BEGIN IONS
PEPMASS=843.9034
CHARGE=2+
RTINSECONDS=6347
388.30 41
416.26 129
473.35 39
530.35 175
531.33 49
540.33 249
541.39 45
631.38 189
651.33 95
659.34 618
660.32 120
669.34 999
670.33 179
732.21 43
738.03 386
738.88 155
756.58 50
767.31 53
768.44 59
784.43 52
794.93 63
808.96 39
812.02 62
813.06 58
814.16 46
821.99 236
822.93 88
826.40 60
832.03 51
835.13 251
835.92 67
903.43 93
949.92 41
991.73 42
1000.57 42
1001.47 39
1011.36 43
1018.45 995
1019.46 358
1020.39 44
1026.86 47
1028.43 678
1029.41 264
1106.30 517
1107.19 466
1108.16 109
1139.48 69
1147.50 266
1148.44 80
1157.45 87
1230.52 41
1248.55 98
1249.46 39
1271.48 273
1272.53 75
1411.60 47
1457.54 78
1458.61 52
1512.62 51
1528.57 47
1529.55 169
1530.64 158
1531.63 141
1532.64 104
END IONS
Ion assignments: y4 = 540.33, y5 = 669.34, y6 = 784.43, y8 = 1028.43, y9 = 1157.45, y10 = 1271.48, b1 = 416.26, b2 = 530.35, b3 = 659.34, b5 = 903.43, b6 = 1018.45, b7 = 1147.50, b8 = 1248.55, b9 = 1411.60, b10 = 1512.62, y5-H2O = 651.33, y6-NH3 = 767.31, y8-NH3 = 1011.36, y9-H2O = 1139.48, b6-H2O = 1000.57, b8-H2O = 1230.52, a1 = 388.30, a3 = 631.38, parent-H2O^2 = 835.13, b2 iso1 = 531.33, y4 iso1 = 541.39, b3 iso1 = 660.32, y5 iso1 = 670.33, b6 iso1 = 1019.46, y8 iso1 = 1029.41, b7 iso1 = 1148.44, b8 iso1 = 1249.46, y10 iso1 = 1272.53
Hits:
* (tmt)-WNEPFDETYTR, almost certain, 99%
PTMs: a TMT 6/10/11-plex tag on the N-terminus; Chemical formula: C74[13C]4H108N17[15N]O24; Mass error: +2.0 ppm; Share of listed intensity explained: 66%; Backbone bonds with an ion: 9 of 10; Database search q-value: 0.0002; Species: Homo sapiens; Observed mass: 1685.792 Da

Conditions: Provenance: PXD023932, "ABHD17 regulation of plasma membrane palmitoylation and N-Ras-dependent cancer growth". The sample analysed here came from Homo sapiens. Sample details: strain: OCI-AML3; material: cells. The proteins underwent trypsin digestion. Fragmentation was carried out by CID. Expect fragment mass errors of up to 0.5 m/z.